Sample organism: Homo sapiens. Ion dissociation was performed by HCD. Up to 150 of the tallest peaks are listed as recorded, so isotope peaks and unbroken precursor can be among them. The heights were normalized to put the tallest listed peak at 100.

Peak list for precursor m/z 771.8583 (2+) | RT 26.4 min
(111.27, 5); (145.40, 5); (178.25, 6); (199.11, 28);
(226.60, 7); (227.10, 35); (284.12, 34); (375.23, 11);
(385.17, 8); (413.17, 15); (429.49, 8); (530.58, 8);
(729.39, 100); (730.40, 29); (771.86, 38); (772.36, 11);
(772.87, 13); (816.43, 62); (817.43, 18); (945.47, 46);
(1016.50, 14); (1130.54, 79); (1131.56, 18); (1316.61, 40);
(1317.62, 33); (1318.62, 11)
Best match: PEGEGGAESPGAESLR
Probability: 0.99
Alternatives: n/a
Modifications: none | Calculated monoisotopic mass: 1541.6958 Da | Error: +4.1 ppm | Matched intensity: 92% | Backbone bonds with an ion: 8 of 15 | Source protein: Transmembrane protein 79 (TMEM79, Q9BSE2) | Location: 33-48 | Organism: Homo sapiens
Fragment assignments: 729.39 [y7]; 1130.54 [y12]; 816.43 [y8]; 945.47 [y9]; 1316.61 [y14]; 771.86 [prec^2]; 227.10 [b2]; 284.12 [b3]; 1317.62 [y14 iso1]; 730.40 [y7 iso1]; 199.11 [a2]; 817.43 [y8 iso1]; 413.17 [b4]; 1016.50 [y10]; 772.87 [prec^2 iso2]; 375.23 [y3]; 1318.62 [y14 iso2]; 772.36 [prec^2 iso1]; 385.17 [a4]